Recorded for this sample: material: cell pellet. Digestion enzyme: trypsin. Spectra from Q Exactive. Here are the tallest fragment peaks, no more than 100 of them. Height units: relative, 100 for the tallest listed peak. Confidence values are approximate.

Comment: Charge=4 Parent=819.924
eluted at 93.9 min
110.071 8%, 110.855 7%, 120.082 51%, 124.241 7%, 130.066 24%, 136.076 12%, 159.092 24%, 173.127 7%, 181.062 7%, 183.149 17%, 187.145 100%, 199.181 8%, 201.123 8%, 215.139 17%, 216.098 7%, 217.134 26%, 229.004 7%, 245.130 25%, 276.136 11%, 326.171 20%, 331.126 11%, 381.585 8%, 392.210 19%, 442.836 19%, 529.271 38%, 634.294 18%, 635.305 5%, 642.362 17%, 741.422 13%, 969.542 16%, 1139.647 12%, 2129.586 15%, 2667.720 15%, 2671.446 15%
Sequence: TIIDNTWATPFFQNPIDYGIDIVIHSASK
Probability correct: 0.90
Close rivals: n/a
PTMs: none | Molecular formula: C152H226N36O45 | Calculated mass: 3275.6503 Da | Cleavages seen: 7 of 28 | Order not fixed by the main ion series: T1-I2, I3-Y18, G19-I20, D21-I22, S26-K29
Peaks accounted for:
* 110.07 = imm. H
* 120.08 = imm. F
* 136.08 = imm. Y
* 159.09 = imm. W
* 187.15 = a2
* 215.14 = b2
* 216.10 = internal NT
* 217.13 = internal PF-28
* 245.13 = internal PF
* 276.14 = internal FQ
* 326.17 = internal PID
* 331.13 = internal DNT
* 392.21 = y4
* 529.27 = y5
* 642.36 = y6
* 741.42 = y7
* 969.54 = y9
* 1139.65 = y11